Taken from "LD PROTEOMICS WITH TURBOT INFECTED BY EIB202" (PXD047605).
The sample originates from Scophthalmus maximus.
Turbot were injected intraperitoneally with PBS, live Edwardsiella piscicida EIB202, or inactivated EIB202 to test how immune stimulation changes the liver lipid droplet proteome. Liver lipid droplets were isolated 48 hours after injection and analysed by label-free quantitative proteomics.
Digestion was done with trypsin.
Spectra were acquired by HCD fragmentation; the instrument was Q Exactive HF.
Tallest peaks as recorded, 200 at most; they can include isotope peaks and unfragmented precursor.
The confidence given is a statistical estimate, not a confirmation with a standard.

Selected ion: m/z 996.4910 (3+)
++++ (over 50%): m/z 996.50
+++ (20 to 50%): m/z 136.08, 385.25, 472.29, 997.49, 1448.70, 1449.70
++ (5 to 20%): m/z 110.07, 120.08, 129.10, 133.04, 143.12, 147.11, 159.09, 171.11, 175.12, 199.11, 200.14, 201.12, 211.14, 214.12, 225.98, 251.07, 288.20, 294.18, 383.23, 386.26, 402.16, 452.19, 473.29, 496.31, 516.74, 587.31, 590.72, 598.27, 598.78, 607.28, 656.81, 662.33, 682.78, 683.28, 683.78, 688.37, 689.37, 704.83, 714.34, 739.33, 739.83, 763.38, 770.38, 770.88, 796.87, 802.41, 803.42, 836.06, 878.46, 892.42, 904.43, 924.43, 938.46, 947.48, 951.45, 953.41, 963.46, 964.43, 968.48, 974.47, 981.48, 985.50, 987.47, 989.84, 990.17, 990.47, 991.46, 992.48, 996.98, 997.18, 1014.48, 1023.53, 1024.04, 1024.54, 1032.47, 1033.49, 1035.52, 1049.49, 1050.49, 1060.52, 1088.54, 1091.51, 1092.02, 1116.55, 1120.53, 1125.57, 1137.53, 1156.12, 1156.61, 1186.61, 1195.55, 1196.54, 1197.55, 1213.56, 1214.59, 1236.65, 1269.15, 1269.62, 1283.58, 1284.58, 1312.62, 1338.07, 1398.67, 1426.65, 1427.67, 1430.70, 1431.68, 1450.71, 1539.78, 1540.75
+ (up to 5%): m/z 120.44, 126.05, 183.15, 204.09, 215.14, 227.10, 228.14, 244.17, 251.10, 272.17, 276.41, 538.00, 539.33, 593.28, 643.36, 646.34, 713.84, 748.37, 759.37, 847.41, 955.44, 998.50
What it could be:
1. ADHQPLTEASYVNIPTIALC[Trioxidation]NTDSPLR: 90%
Mods: trioxidation on C20; Chemical formula: C127H203N35O46S; Theoretical neutral mass: 2986.4342 Da; Share of listed intensity explained: 45%; Cleavages seen: 19 of 26; Observed mass: 2986.451 Da; Order taken from the database: A1-Q4, P5-L6, P15-I17, A18-L19
Fragment matches:
| m/z | ion |
|---|---|
| 175.12 | y1 |
| 288.20 | y2 |
| 385.25 | y3 |
| 472.29 | y4 |
| 587.31 | y5 |
| 688.37 | y6 |
| 802.41 | y7 |
| 953.41 | y8 |
| 1137.53 | y10 |
| 1448.70 | y13 |
| 452.19 | b4 |
| 662.33 | b6 |
| 763.38 | b7 |
| 892.42 | b8 |
| 963.46 | b9 |
| 1050.49 | b10 |
| 1213.56 | b11 |
| 607.28 | b11²⁺ |
| 1312.62 | b12 |
| 656.81 | b12²⁺ |
| 1426.65 | b13 |
| 713.84 | b13²⁺ |
| 770.38 | b14²⁺ |
| 228.14 | y4-NH3²⁺ |
| 1430.70 | y13-H2O |
| 1431.68 | y13-NH3 |
| 1032.47 | b10-H2O |
| 516.74 | b10-H2O²⁺ |
| 1195.55 | b11-H2O |
| 598.27 | b11-H2O²⁺ |
| 598.78 | b11-NH3²⁺ |
| 704.83 | b13-H2O²⁺ |
| 1398.67 | b26-NH3²⁺ |
| 990.47 | parent-H2O³⁺ |
| 171.11 | int PT-CO |
| 183.15 | int PL-CO |
| 199.11 | int PT |
| 211.14 | int PL |
| 214.12 | int VN |
| 215.14 | int LT |
| 251.10 | int SY |
| 383.23 | int PTIA |
| 496.31 | int PTIAL |
| 110.07 | H immonium |
| 136.08 | Y immonium |
| 386.26 | y3 iso1 |
| 473.29 | y4 iso1 |
| 689.37 | y6 iso1 |
| 770.88 | b14²⁺ iso1 |
| 803.42 | y7 iso1 |
| 1427.67 | b13 iso1 |
| 1449.70 | y13 iso1 |
| 1450.71 | y13 iso2 |